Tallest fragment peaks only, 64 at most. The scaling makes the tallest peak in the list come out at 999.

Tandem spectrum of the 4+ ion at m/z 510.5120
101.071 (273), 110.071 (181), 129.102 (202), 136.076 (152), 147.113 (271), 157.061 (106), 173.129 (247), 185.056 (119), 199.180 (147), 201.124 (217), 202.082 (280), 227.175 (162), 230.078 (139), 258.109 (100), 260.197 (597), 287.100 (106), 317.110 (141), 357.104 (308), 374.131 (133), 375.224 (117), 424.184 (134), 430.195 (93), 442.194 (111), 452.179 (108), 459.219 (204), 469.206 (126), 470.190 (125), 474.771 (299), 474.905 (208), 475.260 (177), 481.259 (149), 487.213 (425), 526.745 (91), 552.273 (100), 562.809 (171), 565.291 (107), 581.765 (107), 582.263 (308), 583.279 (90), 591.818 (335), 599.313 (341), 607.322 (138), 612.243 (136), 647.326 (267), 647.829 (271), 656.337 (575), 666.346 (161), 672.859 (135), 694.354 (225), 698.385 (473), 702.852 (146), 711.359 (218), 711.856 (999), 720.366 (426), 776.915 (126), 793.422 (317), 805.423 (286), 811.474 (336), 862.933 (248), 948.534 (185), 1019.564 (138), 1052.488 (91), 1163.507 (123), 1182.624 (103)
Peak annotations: 101.07 [immonium Q]; 110.07 [immonium H]; 129.10 [y1-H2O]; 136.08 [immonium Y]; 147.11 [y1]; 173.13 [a2]; 201.12 [b2]; 202.08 [SN internal]; 230.08 [ND internal]; 258.11 [QE internal]; 260.20 [y2]; 287.10 [NDG internal]; 317.11 [SND internal]; 374.13 [SNDG internal]; 375.22 [y3]; 430.20 [b4]; 459.22 [a5]; 469.21 [b5-H2O]; 470.19 [b5-NH3]; 474.77 [y8^2+]; 487.21 [b5]; 583.28 [b6-NH3]; 591.82 [y10^2+]; 599.31 [y5]; 647.33 [y11-H2O^2+]; 647.83 [y11-NH3^2+]; 656.34 [y11^2+]; 698.39 [y6]; 711.36 [y12-H2O^2+]; 711.86 [b13-H2O^2+]; 720.37 [y12^2+]; 776.92 [y13^2+]; 805.42 [y14^2+]; 811.47 [y7]; 862.93 [y15^2+]; 948.53 [y8]; 1019.56 [y9]; 1182.62 [y10]
Possible sequences:
1. ISNDGLQEYAHIVSHDLK: 0.99
Chemical formula: C89H139N25O30 | Theoretical neutral mass: 2038.0120 Da | Explained intensity: 71% | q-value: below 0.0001 | Observed mass: 2038.019 Da

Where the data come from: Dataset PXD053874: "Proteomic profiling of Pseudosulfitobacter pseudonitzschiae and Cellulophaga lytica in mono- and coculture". Species in the dataset: Cellulophaga lytica and Pseudosulfitobacter pseudonitzschiae. Experimental condition: material: cells from agar colonies; medium: RMAR agar (1.2% agar). Digested with trypsin. Spectra were recorded on Orbitrap Exploris 480 using HCD fragmentation.